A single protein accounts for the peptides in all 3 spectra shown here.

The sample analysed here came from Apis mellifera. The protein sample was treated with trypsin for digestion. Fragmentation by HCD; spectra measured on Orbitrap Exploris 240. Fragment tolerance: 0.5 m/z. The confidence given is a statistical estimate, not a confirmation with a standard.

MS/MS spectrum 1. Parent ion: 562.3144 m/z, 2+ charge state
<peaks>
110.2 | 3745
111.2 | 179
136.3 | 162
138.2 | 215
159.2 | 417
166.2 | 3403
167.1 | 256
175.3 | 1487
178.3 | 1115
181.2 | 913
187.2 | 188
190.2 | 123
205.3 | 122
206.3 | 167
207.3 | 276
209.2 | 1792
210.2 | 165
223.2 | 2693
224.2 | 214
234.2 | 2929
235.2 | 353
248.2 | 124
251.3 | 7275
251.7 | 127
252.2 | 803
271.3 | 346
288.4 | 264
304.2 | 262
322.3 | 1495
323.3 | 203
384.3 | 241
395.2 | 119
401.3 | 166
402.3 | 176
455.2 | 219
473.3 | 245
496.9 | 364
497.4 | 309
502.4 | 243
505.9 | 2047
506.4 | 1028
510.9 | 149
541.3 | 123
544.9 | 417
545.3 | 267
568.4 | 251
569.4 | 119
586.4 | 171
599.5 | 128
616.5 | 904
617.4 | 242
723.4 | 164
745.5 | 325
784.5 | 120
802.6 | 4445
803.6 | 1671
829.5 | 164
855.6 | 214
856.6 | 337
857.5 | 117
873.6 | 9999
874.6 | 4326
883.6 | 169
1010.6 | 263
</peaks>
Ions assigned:
175.3: y1+ +R
288.4: y2+ +I
502.4: y4+ +TI
616.5: y5+ +N
745.5: y6+ +E
802.6: y7+ +G
873.6: y8+ +A
1010.6: y9+ +H
505.9: y9++
251.3: b2+ +LH
322.3: b3+ +A
723.4: b7+
271.3: y2-NH3+
384.3: y3-NH3+
855.6: y8-H2O+
856.6: y8-NH3+
496.9: y9-H2O++
234.2: b2-NH3+
304.2: b3-H2O+
223.2: a2+
110.2: immonium H
617.4: y5+ isotope
803.6: y7+ isotope
857.5: y8-NH3+ isotope
874.6: y8+ isotope
Matches:
#1 LHAGENTIIR (confidence 99%)

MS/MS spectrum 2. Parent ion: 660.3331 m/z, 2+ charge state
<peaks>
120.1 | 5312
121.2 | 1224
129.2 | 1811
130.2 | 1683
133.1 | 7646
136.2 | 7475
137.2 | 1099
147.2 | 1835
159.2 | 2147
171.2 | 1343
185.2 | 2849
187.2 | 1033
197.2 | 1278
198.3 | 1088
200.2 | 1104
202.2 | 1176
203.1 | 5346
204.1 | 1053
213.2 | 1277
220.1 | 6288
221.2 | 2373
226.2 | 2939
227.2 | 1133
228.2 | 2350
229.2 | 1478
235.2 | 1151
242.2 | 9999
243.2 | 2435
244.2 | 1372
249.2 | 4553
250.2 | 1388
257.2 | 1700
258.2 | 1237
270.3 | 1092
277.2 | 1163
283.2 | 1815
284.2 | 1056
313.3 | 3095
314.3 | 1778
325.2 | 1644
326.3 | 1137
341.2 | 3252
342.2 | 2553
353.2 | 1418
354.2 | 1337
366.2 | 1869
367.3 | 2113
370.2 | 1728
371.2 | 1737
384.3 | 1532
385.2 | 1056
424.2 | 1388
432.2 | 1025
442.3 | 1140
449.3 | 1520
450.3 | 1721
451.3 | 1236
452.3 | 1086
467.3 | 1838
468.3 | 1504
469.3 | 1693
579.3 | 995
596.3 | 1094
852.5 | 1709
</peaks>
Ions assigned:
133.1: y1+ +N
220.1: y2+ +S
367.3: y3+ +F
468.3: y4+ +T
129.2: b2+ +AG
242.2: b3+ +L
341.2: b4+ +V
469.3: b5+ +Q
852.5: b9+
202.2: y2-H2O+
203.1: y2-NH3+
450.3: y4-H2O+
313.3: a4+
120.1: immonium F
Matches:
#1 AGLVQPQGTTFSN (confidence 99%)

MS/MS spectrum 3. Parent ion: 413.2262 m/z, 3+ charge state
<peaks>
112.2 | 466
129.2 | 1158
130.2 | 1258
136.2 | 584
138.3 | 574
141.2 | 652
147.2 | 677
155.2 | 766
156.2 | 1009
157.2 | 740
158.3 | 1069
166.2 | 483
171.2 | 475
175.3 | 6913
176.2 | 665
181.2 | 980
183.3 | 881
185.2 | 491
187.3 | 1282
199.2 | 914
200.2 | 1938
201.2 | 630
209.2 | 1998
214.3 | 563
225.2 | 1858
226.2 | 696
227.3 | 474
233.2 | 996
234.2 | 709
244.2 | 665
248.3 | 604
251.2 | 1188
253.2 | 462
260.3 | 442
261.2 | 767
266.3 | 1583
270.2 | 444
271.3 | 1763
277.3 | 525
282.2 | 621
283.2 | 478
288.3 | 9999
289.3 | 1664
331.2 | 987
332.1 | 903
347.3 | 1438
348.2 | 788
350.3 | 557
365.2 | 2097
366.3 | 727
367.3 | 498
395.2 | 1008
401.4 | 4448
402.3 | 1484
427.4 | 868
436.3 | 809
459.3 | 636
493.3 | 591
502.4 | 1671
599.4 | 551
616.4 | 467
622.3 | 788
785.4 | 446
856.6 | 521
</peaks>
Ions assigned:
175.3: y1+ +R
288.3: y2+ +I
401.4: y3+ +I
502.4: y4+ +T
616.4: y5+ +N
365.2: b3+ +NLH
183.3: b3++
436.3: b4+ +A
493.3: b5+ +G
622.3: b6+ +E
270.2: y2-H2O+
271.3: y2-NH3+
599.4: y5-NH3+
785.4: y7-NH3+
347.3: b3-H2O+
200.2: a2+
366.3: b3+ isotope
402.3: y3+ isotope
Matches:
#1 NLHAGENTIIR (confidence 99%)

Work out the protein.
Hexamerin 110 (Hex110, A0A7M6UMR7).

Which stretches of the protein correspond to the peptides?
AGLVQPQGTTFSN (83-95), NLHAGENTIIR (568-578), LHAGENTIIR (569-578).

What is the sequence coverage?
2% of the protein: 24 of 1010 residues.